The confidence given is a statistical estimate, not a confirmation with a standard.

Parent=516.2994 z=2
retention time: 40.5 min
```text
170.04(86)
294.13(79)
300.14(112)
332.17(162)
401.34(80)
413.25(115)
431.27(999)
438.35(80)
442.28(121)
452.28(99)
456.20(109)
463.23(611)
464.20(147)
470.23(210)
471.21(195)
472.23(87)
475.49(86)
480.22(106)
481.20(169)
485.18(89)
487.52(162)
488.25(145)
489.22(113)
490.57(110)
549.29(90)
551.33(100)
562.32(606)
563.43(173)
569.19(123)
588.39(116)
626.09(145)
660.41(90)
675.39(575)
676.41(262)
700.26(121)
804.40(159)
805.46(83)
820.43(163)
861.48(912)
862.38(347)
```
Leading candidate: GLGELVMGKK (near certain, 99%)
PTMs: none
Chemical formula: C45H82N12O13S
Calculated mass: 1030.5845 Da
Share of listed intensity explained: 70%
Cleavages seen: 6 of 9
Peak annotations:
  431.27 y8²⁺
  861.48 y8
  463.23 y4
  562.32 y5
  675.39 y6
  862.38 y8 iso1
  676.41 y6 iso1
  470.23 b5
  563.43 y5 iso1
  332.17 y3
  804.40 y7
  464.20 y4 iso1
  569.19 b6
  442.28 a5
  700.26 b7
  551.33 b6-H2O
  452.28 b5-H2O
  805.46 y7 iso1

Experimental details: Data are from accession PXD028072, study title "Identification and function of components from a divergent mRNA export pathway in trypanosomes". Species sampled: Trypanosoma cruzi Dm28c. The sample: strain: Dm28c; genotype: wild type. Digest: trypsin. Tandem mass spectra were obtained on LTQ Orbitrap XL ETD. Fragments were measured at unit resolution, so match them within 0.5 m/z.